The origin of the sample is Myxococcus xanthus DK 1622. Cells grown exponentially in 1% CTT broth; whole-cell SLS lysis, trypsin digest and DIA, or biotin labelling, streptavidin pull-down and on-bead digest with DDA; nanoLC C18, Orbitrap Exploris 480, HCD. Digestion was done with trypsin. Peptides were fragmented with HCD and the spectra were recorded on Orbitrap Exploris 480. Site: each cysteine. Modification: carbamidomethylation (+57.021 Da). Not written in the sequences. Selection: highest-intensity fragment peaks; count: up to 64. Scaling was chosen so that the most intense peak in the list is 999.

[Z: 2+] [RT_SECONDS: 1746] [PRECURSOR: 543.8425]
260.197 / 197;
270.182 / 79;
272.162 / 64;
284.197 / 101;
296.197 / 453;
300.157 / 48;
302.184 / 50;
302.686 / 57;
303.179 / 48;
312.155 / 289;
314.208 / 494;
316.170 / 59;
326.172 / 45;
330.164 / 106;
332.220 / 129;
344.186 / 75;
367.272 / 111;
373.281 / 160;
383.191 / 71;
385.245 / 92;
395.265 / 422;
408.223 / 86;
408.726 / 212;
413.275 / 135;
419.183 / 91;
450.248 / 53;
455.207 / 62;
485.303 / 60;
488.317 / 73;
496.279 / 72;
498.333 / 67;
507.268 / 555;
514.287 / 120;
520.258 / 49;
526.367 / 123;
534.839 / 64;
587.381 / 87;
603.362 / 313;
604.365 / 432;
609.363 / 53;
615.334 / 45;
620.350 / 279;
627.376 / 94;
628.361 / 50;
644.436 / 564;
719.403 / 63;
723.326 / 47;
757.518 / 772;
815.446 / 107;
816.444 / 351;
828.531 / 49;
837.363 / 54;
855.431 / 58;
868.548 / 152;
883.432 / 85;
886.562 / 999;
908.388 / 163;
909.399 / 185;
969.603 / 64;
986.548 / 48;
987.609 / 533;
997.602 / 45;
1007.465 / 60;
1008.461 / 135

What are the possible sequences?
VTELTGLIIK (99%)

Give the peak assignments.
260.20 is y2; 373.28 is y3; 644.44 is y6; 757.52 is y7; 886.56 is y8; 987.61 is y9; 330.16 is b3; 314.21 is y6-17(2+); 868.55 is y8-18; 969.60 is y9-18; 485.30 is y9-18(2+); 312.16 is b3-18; 534.84 is p-18(2+); 272.16 is int(LTG); 284.20 is int(GLI); 385.25 is int(LTGL)
Apparently also in the isolation window: APGLHDMADVLGFQR (3+), giving 303.18 is y2; 450.25 is y3; 507.27 is y4; 620.35 is y5; 908.39 is b9; 1007.47 is b10